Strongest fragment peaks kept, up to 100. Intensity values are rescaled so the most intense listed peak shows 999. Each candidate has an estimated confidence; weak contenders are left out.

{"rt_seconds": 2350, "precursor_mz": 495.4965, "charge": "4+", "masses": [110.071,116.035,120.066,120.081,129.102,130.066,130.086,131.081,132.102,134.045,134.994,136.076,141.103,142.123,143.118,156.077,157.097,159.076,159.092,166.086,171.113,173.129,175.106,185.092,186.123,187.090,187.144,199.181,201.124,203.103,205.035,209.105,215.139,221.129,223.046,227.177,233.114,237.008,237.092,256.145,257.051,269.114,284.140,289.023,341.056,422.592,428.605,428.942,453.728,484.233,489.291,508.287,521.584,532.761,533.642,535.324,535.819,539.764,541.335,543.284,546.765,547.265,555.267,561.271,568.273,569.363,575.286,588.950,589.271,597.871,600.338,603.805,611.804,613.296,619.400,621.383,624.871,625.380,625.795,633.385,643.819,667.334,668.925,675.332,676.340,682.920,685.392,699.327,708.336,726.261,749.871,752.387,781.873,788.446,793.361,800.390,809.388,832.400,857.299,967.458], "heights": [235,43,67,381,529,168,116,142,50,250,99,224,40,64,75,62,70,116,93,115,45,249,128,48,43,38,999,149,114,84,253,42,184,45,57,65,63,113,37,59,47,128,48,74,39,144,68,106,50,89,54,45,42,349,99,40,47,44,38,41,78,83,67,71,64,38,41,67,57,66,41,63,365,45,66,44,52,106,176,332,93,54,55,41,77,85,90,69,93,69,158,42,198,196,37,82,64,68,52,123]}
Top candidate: TITTFEHAHNMRVM(+15.99)KF, about even; TITTFEHAHNM(+15.99)RVMKF, about even
These differ only in where the modification sits.
Protein match: Elongation factor 2 (EEF2, P13639)
Taxon: Homo sapiens
Fragment assignments, taking the likeliest candidate: 110.071 = immonium H; 120.081 = immonium F; 166.086 = y1; 187.144 = a2; 215.139 = b2; 521.584 = y12^3+; 539.764 = y8^2+; 543.284 = y9-CH4SO^2+; 555.267 = y13^3+; 575.286 = y9^2+; 588.950 = y14^3+; 643.819 = y10^2+; 675.332 = b6-H2O; 676.340 = y11-CH4SO^2+; 699.327 = y11-H2O^2+; 708.336 = y11^2+; 749.871 = y12-CH4SO^2+; 781.873 = y12^2+; 832.400 = y13^2+

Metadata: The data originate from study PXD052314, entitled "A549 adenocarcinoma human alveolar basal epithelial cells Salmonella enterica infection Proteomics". The study's record names Escherichia coli and Homo sapiens. Experimental condition: strain: A549; material: cells. Keep in mind that nobody digested this sample with a protease before measuring it. Note that the data were acquired on Orbitrap Exploris 480 with HCD fragmentation.